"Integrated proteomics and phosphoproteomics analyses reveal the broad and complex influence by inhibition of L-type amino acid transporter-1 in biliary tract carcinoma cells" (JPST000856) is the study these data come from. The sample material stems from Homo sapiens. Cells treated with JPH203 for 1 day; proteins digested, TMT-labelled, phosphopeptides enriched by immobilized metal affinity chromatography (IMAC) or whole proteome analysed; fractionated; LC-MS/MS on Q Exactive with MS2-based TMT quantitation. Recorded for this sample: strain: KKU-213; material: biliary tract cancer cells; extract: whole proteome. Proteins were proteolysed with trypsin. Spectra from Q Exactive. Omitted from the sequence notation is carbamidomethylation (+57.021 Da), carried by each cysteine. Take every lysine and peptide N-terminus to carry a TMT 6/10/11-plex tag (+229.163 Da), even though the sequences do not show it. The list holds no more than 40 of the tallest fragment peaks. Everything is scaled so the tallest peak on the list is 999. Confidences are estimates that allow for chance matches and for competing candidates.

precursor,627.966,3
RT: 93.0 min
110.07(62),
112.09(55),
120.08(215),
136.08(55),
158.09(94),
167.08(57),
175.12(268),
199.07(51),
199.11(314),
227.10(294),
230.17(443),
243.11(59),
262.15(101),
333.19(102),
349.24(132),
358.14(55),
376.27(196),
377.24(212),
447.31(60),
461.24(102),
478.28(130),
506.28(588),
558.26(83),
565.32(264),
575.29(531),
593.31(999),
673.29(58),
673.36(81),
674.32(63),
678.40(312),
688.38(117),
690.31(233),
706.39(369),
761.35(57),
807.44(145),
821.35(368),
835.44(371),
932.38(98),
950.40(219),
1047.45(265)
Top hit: FESLEPEMN[Deamidated]NQASR
How sure: almost certain, 98%
PTMs: deamidation on N9
Elemental formula: C76[13C]4H125N20[15N]O29S
Calculated mass: 1880.8777 Da
Bonds covered: 13 of 13
Protein's organism: Homo sapiens
Annotated peaks:
- b_3, 593.31
- b_2, 506.28
- y_5, 575.29
- intact tag, 230.17
- b_5, 835.44
- b_4, 706.39
- y_7, 821.35
- internal EP-CO, 199.11
- a_4, 678.40
- internal EP, 227.10
- y_1, 175.12
- y_9, 1047.45
- a_3, 565.32
- y_6, 690.31
- y_8, 950.40
- Imm-F, 120.08
- b_1, 377.24
- a_5, 807.44
- a_1, 349.24
- a_2, 478.28
- b_4-H2O, 688.38
- y_4, 461.24
- y_3, 333.19
- y_2, 262.15
- y_8-H2O, 932.38
- y_1-NH3, 158.09
- y_5-NH3, 558.26
- internal NQ, 243.11
- y_6-NH3, 673.29
- Imm-R-NH3, 112.09
- internal N[Deamidated]NQ, 358.14